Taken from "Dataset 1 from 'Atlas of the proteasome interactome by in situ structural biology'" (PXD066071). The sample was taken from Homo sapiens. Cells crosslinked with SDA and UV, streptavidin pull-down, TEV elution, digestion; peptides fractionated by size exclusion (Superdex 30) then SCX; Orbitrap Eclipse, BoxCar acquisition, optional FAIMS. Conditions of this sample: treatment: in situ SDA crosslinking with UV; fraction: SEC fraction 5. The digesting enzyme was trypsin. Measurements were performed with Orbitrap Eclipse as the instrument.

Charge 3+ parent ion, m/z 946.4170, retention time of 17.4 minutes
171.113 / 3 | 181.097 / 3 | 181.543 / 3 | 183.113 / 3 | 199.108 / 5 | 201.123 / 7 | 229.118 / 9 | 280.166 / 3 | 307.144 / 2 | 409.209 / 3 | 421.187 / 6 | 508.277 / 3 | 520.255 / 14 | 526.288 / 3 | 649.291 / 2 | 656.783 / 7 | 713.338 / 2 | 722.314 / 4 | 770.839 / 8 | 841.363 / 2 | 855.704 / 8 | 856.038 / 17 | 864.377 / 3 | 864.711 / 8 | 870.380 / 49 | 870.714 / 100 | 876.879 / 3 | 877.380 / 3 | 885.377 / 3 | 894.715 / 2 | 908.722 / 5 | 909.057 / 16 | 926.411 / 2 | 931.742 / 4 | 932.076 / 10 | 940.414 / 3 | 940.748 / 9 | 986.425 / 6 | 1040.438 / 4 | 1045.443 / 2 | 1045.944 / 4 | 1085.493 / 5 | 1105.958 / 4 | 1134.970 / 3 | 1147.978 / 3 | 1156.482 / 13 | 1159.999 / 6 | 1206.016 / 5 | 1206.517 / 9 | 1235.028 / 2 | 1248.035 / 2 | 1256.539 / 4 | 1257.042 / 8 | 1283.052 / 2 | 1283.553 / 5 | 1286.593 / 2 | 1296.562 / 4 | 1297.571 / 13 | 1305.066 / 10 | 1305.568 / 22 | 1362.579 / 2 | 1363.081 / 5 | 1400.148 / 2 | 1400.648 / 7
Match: IDPTVTMMQVEEKPDVTYSDVGGC(cam)K + a calcium ion in place of two protons (+37.947 Da) (site open) [0.90]
Species: Homo sapiens
Precursor neutral mass: 2836.229 Da
Explained peaks: y23 3+ M+1 = 870.714, y23 3+ = 870.380, y23 2+ M+1 = 1305.568, y24 3+ M+1 = 909.057, y5 = 520.255, y20 2+ = 1156.482, y12 = 1297.571, y23 2+ = 1305.066, p-NH3 3+ = 940.748, b2 = 229.118, y21 2+ M+1 = 1206.517, b13 2+ = 770.839, b23-H2O 2+ = 1257.042, a2 = 201.123, y4 = 421.187, y9 = 986.425, y24 3+ = 908.722, y24 2+ M+1 = 1363.081, y21 2+ = 1206.016, y10 = 1085.493, y18 2+ = 1040.438, y19 2+ = 1105.958, y7 = 722.314, y23-NH3 2+ = 1296.562, y22 2+ = 1256.539, y20-NH3 2+ = 1147.978, y8 = 885.377, b15 2+ M+1 = 877.380, p-H2O 3+ = 940.414, b5-H2O = 508.277, b5 = 526.288, b4-H2O = 409.209, b15 2+ = 876.879, b16 2+ = 926.411, y2 = 307.144, y24 2+ = 1362.579, y22-NH3 2+ = 1248.035, y13 2+ = 713.338, y12 2+ = 649.291